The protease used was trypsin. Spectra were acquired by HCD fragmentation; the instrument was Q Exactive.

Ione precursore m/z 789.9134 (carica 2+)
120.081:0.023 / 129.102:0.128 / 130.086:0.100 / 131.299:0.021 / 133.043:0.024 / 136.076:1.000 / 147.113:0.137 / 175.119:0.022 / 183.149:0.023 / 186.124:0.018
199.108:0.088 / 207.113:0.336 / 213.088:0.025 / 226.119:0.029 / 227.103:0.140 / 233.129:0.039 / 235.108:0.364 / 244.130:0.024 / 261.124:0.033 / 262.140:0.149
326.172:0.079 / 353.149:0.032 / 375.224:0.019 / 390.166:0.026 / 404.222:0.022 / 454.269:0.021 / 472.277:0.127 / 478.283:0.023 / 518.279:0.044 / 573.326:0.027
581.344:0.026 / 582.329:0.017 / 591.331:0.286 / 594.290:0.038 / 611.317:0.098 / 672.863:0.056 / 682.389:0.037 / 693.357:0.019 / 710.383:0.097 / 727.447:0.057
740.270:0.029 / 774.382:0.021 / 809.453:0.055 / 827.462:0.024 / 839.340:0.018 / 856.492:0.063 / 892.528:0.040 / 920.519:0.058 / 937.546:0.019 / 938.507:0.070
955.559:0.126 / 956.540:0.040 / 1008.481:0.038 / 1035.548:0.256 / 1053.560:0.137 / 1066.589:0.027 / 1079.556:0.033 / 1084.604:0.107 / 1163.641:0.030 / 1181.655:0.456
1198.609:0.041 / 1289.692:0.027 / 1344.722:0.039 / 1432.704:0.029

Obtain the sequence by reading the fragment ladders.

The precursor at m/z 789.9134 with charge 2+ has a neutral mass of 1577.812 Da.

For the y series, read from the C-terminus and start from water plus a proton (19.018):
y1 147.113: +128.095 = K
y2 262.140: +115.027 = D
y3 375.224: +113.084 = L/I
y4 472.277: +97.053 = P
y6 727.447: +255.170 = a gap that may be R + V (this step gives no order)
y7 856.492: +129.045 = E
y8 955.559: +99.067 = V
y9 1084.604: +129.045 = E
y10 1181.655: +97.051 = P
y11 1344.722: +163.067 = Y
Intact peptide (MH+) less the final y ion: 234.10 = a gap that may be A + Y, or F + S, or H + P (this step gives no order)

Reading the b ions from the N-terminus, with a proton (1.007) as the start:
b2 235.108: +234.101 = a gap that may be A + Y, or F + S, or H + P (this step gives no order)
b 1008.481: +773.373 = residues left unassigned
b 1432.704: +424.223 = residues left unassigned
Spacing between the final b ion and MH+ minus water: 128.10 = K

The complement of y 727.447 lies 156.10 from b 1008.481: R
The complement of y 472.277 lies 99.07 from b 1008.481: V

Together the steps give [gap 234.101]YPEVERVPLDK, with each open stretch written as its mass. L = Leu or Ile.

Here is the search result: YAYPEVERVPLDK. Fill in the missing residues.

234.101 = YA (calculated 234.100)
Its calculated mass is 1577.809 Da, and the precursor gives 1577.812.

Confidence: almost certain
Ion assignments: 147.113 -> y1, 262.140 -> y2, 375.224 -> y3, 472.277 -> y4, 727.447 -> y6, 856.492 -> y7, 955.559 -> y8, 478.283 -> y8++, 1084.604 -> y9, 1181.655 -> y10, 591.331 -> y10++, 1344.722 -> y11, 672.863 -> y11++, 235.108 -> b2, 1008.481 -> b8, 1432.704 -> b12, 129.102 -> y1-H2O, 130.086 -> y1-NH3, 244.130 -> y2-H2O, 454.269 -> y4-H2O, 937.546 -> y8-H2O, 1066.589 -> y9-H2O, 1163.641 -> y10-H2O, 582.329 -> y10-H2O++, 594.290 -> b10-NH3++, 207.113 -> a2, 199.108 -> internal-PE-CO, 227.103 -> internal-PE, 233.129 -> internal-YP-CO, 261.124 -> internal-YP, 326.172 -> internal-PEV, 390.166 -> internal-YPE, 611.317 -> internal-PEVER, 710.383 -> internal-PEVERV, 136.076 -> immonium Y